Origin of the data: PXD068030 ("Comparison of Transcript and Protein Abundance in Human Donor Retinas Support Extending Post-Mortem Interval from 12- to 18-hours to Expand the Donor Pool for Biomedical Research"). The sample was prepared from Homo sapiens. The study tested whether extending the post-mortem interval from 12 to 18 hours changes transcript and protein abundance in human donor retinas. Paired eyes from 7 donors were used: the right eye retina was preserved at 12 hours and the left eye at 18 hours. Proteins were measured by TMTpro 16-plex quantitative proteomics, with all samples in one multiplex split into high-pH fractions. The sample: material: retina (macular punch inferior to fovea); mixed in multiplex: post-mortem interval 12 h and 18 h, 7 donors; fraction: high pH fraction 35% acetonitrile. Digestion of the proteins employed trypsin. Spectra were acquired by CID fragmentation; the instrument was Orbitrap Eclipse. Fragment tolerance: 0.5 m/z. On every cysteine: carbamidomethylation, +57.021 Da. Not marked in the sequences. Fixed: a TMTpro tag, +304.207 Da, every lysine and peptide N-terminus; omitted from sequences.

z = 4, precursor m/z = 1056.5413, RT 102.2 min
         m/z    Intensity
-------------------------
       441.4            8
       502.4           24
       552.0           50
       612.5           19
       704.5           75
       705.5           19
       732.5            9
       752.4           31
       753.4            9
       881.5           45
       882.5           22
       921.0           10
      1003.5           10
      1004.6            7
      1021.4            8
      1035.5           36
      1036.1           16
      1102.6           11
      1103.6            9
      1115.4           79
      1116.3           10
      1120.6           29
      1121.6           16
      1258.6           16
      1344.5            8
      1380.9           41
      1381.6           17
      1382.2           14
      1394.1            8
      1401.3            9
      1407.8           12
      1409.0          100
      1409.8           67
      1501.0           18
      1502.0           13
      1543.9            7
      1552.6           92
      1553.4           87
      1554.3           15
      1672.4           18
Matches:
1. IGYNPATVPFVPISGWHGDNM[Oxidation]LEPSPNMPWFK (confidence 90%)
Mods: oxidation on M21
Theoretical neutral mass: 4222.1306 Da
Mass error: +1.3 ppm
Protein match: Elongation factor 1-alpha 2 (EEF1A2, Q05639)
Residues: 181-212
Organism: Homo sapiens
Residues the ladder does not order: I1-N4, P5-T7, P9-V11, P12-L22, P24-S25, P26-M28, P29-K32
Peak identities:
* 441.4 = y_4^2+
* 612.5 = y_7^2+
* 704.5 = y_9^2+
* 732.5 = b_11^2+
* 752.4 = b_4
* 753.4 = b_4 isotope
* 881.5 = y_4
* 882.5 = y_4 isotope
* 921.0 = y_21^3+
* 1003.5 = b_7-H2O
* 1021.4 = b_7
* 1035.5 = y_24^3+
* 1102.6 = b_8-H2O
* 1120.6 = b_8
* 1121.6 = b_8 isotope
* 1344.5 = b_22^2+
* 1380.9 = y_21^2+
* 1407.8 = y_9
* 1409.0 = b_23^2+
* 1501.0 = b_25^2+
* 1552.6 = y_24^2+